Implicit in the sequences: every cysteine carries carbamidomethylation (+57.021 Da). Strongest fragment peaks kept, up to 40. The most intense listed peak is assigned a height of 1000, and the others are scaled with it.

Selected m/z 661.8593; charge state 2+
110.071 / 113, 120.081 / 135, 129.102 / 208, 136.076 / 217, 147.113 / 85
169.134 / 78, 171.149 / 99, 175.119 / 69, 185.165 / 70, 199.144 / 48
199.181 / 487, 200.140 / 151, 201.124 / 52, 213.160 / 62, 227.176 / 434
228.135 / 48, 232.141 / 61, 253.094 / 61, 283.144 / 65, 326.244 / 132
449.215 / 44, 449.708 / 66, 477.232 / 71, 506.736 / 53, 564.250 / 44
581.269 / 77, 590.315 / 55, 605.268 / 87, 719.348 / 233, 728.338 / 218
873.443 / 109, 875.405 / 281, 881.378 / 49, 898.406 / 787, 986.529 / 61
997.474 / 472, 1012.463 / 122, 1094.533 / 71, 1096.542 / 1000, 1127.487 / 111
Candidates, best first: none found

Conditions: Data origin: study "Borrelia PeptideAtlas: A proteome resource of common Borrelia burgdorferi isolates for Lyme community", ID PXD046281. Sample origin: Borreliella burgdorferi. Experimental condition: run type: fraction series; strain: B31-5A4; extract: total proteome, high pH reversed-phase fractionation; fraction: fraction 5.